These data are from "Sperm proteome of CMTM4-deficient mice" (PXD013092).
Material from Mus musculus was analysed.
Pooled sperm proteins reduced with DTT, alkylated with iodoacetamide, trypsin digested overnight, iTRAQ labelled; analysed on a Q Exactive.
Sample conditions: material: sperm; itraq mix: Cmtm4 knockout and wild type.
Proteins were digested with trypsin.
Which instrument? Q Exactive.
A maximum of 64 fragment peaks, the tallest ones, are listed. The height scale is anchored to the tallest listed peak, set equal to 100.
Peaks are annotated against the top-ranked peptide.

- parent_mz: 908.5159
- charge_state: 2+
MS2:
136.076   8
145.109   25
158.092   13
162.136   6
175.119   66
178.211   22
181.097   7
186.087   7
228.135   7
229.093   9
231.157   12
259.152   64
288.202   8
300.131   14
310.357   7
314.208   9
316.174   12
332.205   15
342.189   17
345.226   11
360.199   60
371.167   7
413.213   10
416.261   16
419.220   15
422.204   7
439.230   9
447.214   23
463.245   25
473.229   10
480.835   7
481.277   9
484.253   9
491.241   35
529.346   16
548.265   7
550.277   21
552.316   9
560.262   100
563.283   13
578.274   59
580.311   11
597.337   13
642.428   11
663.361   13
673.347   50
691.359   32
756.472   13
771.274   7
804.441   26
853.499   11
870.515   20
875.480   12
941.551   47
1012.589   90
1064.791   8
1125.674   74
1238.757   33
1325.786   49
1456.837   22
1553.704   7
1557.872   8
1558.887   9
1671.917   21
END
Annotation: [(145.11, "intact tag"), (158.09, "y1-NH3"), (175.12, "y1"), (186.09, "int. AN"), (228.14, "int. NL"), (229.09, "int. NN"), (231.16, "a1"), (259.15, "b1"), (288.20, "y2"), (300.13, "int. ANN"), (314.21, "int. SLL"), (332.21, "a2"), (342.19, "b2-H2O"), (345.23, "y3"), (360.20, "b2"), (371.17, "int. AANN"), (413.21, "int. ANNL"), (416.26, "y4"), (463.25, "a3"), (473.23, "b3-H2O"), (491.24, "b3"), (529.35, "y5"), (550.28, "a4"), (560.26, "b4-H2O"), (578.27, "b4"), (642.43, "y6"), (663.36, "a5"), (673.35, "b5-H2O"), (691.36, "b5"), (756.47, "y7"), (804.44, "b6"), (870.52, "y8"), (875.48, "b7"), (941.55, "y9"), (1012.59, "y10"), (1125.67, "y11"), (1238.76, "y12"), (1325.79, "y13"), (1456.84, "y14"), (1557.87, "y15"), (1558.89, "y15 iso1")]
Peptide matches:
- (+144.10)-NTMSLLAANNLLAGLR (secure)
Modifications: an iTRAQ 4-plex tag on the N-terminus
Elemental formula: C75[13C]3H138N23[15N]O23S
Theoretical neutral mass: 1815.0158 Da
Share of listed intensity explained: 82%
Species: Mus musculus
Neutral mass: 1815.017 Da
Order taken from the database: none